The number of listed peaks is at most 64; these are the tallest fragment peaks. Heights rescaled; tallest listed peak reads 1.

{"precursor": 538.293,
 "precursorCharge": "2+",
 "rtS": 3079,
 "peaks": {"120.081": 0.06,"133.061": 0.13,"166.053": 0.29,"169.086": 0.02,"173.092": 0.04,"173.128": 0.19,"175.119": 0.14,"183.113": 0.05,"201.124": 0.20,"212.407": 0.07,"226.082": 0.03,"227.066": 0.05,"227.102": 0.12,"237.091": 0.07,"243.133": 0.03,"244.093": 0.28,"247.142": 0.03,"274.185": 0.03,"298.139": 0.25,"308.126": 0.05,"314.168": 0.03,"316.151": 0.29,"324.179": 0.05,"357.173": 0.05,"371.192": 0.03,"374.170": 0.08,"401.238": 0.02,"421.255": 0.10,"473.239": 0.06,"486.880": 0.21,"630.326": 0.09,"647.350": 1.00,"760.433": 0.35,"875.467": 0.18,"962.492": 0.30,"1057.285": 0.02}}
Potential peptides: {"ISDIPEFVR": 0.99}
Formula: C49H78N12O15
Share of listed intensity explained: 72%
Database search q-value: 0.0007
Source protein: Aspartate ammonia-lyase (aspA, Q8XDS0)
Species: Escherichia coli
Labelled peaks: 175.12 = y1, 274.19 = y2, 421.26 = y3, 647.35 = y5, 324.18 = y5^2, 760.43 = y6, 875.47 = y7, 962.49 = y8, 201.12 = b2, 316.15 = b3, 630.33 = y5-NH3, 473.24 = y8-NH3^2, 183.11 = b2-H2O, 298.14 = b3-H2O, 173.13 = a2, 227.10 = PE internal, 247.14 = FV internal, 374.17 = PEF internal, 120.08 = imm(F)

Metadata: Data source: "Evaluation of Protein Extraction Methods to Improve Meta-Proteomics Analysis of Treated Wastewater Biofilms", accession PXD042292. Digested with trypsin. Instrument: Q Exactive HF.